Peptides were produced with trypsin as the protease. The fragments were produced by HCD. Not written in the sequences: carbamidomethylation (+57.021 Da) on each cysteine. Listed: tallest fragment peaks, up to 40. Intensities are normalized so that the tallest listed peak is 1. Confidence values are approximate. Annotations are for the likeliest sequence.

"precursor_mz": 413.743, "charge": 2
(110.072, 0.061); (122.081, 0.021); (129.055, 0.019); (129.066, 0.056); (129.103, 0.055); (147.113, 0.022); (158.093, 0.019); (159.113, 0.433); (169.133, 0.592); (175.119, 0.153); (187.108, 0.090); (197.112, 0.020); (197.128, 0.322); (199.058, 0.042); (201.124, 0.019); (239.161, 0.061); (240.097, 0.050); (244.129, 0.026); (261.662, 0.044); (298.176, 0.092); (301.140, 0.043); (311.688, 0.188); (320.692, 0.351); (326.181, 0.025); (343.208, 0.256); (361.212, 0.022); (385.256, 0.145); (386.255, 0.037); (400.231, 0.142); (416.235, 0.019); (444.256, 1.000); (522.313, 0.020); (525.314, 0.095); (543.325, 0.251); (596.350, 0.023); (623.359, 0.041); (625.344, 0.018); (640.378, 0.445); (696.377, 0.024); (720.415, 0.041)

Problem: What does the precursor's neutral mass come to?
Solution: 825.471 Da = 2 × (m/z − 1.00728).

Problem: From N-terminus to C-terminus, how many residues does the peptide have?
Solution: 8 residues.

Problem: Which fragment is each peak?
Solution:
* 175.119 = y1
* 343.208 = y3
* 444.256 = y4
* 543.325 = y5
* 640.378 = y6
* 320.692 = y6++
* 187.108 = b2
* 158.093 = y1-NH3
* 326.181 = y3-NH3
* 525.314 = y5-H2O
* 311.688 = y6-H2O++
* 159.113 = a2
* 169.133 = int(VP-CO)
* 197.128 = int(VP)
* 201.124 = int(VT)
* 298.176 = int(PVT)

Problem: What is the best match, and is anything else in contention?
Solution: SVPVTPAR
Confidence: 99%
Alternatives: nothing close

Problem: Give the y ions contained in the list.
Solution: y1, y3, y4, y5 and y6.

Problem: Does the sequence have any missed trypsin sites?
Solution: The peptide contains none.

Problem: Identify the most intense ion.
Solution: What appears at m/z 444.256 is y4, namely the last 4 residues (TPAR), charge 1+.

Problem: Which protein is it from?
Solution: Cell division cycle-associated protein 3 (CDCA3, Q99618), residues 6 to 13.